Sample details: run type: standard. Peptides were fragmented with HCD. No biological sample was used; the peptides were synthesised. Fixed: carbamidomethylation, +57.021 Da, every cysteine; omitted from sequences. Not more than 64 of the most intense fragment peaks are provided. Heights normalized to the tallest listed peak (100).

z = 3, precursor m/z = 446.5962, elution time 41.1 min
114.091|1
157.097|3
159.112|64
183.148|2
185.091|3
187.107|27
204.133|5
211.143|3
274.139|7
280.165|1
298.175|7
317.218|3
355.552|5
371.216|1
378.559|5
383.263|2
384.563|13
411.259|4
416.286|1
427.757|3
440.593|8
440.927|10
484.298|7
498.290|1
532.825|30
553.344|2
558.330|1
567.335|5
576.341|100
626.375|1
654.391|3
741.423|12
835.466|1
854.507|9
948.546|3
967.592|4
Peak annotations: y2 +GK = 204.133, y3 +L = 317.218, y3 2+ = 159.112, y4 +V = 416.286, y5 +H = 553.344, y6 +T = 654.391, y7 +S = 741.423, y7 2+ = 371.216, y8 +L = 854.507, y8 2+ = 427.757, y9 +L = 967.592, y9 2+ = 484.298, y10 2+ +P = 532.825, y10 3+ = 355.552, y11 2+ +S = 576.341, y11 3+ = 384.563, b2 +SV = 187.107, b3 +S = 274.139, y11-H2O 2+ = 567.335, prec-H2O 3+ = 440.593, int. SP-CO = 157.097, int. PL-CO = 183.148, int. SP = 185.091, int. PL = 211.143, int. SPL-H2O = 280.165, int. SPL = 298.175, int. SPLL = 411.259, prec-H2O 3+ 13C = 440.927
Shortlist:
  SVSPLLSTHVLGK - 99%
Precursor mass error: -3.5 ppm
Observed mass: 1336.767 Da
Order not fixed by the main ion series: S1-V2, G12-K13